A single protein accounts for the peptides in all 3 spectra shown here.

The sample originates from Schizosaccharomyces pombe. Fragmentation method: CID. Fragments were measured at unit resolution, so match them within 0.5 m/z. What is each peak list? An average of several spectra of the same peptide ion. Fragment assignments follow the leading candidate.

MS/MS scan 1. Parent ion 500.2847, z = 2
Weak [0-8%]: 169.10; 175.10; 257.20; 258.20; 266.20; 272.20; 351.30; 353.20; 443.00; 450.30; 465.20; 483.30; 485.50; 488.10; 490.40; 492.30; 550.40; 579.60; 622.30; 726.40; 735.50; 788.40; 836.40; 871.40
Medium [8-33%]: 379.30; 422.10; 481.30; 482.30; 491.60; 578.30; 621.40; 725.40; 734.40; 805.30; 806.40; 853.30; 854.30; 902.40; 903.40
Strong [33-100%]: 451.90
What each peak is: y3+ = 422.10, y5+ = 621.40, y6+ = 734.40, y7+ = 805.30, y8+ = 902.40, y8++ = 451.90, b3+ = 266.20, b4+ = 379.30, b5+ = 450.30, b6+ = 578.30, b7+ = 725.40, b8+ = 853.30, y2-H2O+ = 257.20, y2-NH3+ = 258.20, y7-NH3+ = 788.40, b8-NH3+ = 836.40, a4+ = 351.30, p-H2O++ = 491.60, y5+ 13C = 622.30, b7+ 13C = 726.40, y6+ 13C = 735.50, y7+ 13C = 806.40, b8+ 13C = 854.30, y8+ 13C = 903.40
Putative IDs:
  PPAIAQFQK, probability 99%

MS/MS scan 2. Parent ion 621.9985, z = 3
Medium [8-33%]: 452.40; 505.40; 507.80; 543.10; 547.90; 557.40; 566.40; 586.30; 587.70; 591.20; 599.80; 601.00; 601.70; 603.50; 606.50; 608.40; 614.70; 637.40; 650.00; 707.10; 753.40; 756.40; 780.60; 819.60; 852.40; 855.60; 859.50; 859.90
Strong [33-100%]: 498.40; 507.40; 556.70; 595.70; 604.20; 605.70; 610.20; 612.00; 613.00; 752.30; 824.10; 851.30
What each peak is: y4+ = 452.40, y5+ = 566.40, y6+ = 637.40, y7+ = 752.30, y8+ = 851.30, y10++ = 505.40, b7+ = 756.40, b8+ = 855.60, b10++ = 507.40, b12++ = 614.70, b13++ = 650.00, b14++ = 707.10, b15++ = 780.60, b16++ = 824.10, b17++ or y17-H2O++ = 859.50, y7+ 13C = 753.40, y8+ 13C = 852.40
Putative IDs:
  KNELASIVSAVDANFSAK, probability 99%

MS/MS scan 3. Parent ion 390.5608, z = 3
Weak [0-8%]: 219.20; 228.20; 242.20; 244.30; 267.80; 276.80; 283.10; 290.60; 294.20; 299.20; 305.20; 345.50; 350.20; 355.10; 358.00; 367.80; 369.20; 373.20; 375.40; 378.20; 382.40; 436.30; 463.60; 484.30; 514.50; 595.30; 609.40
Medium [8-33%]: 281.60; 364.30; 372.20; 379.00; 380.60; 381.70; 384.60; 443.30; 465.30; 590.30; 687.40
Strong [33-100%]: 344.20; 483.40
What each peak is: y2+ = 244.30, y3+ = 372.20, y4+ = 443.30, y5+ = 590.30, y6+ = 687.40, y6++ = 344.20, y8++ = 436.30, b2+ = 228.20, b3+ = 299.20, b5+ = 483.40, b5++ = 242.20, b7++ = 364.30, b5-H2O+ = 465.30, b6-H2O++ = 281.60, p-H2O+++ = 384.60, b5+ 13C = 484.30
Putative IDs:
  KVAPSPFAQPK, probability 99%

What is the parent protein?
Large ribosomal subunit protein eL8 (rpl8, O13672).

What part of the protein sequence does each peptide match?
KVAPSPFAQPK (7-17), PPAIAQFQK (72-80), KNELASIVSAVDANFSAK (208-225).

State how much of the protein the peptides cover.
Together they cover 38 out of 259 residues (15%).